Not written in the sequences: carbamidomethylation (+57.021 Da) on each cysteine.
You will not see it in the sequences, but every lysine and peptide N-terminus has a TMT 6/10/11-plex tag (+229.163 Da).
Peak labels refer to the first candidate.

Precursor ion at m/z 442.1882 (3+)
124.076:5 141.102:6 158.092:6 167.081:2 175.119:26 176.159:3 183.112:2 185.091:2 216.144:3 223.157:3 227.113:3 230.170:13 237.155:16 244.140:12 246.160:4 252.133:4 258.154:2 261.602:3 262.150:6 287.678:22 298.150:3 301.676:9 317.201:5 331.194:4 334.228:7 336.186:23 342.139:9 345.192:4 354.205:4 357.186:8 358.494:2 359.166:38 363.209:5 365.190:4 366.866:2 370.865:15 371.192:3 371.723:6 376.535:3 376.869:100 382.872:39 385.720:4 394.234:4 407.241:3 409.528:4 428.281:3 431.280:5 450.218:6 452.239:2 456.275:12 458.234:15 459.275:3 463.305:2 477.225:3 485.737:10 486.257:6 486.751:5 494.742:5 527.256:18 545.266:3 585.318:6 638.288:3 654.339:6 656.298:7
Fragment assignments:
ion	m/z
y1	175.12
b1	317.20
b2^2	237.16
b3^2	301.68
y1-NH3	158.09
y2-H3PO4	244.14
y3-H3PO4	359.17
y4-H3PO4	458.23
b2-NH3	456.28
b3-NH3	585.32
b4-H3PO4^2	336.19
b5-H3PO4^2	385.72
precursor-H3PO4^3	409.53
tag ion	230.17
Interpretation: SRES[+79.9663]VDS[+79.9663]R
How sure: high, 99%
Mods: phosphorylation on S4 and phosphorylation on S7 | Monoisotopic mass: 1323.5424 Da | Share of listed intensity explained: 33% | Bonds covered: 4 of 7 | Order not fixed by the main ion series: S4-S7

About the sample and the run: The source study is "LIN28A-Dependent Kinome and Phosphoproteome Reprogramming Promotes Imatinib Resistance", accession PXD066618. The biological source of the sample is Homo sapiens. Conditions of this sample: material: cells; medium: IMDM with GlutaMAX and 10% fetal bovine serum; extract: pSer/pThr phosphopeptides (Ti4+-IMAC). The digestion used trypsin. Mass spectrometer Q Exactive Plus, fragmentation HCD.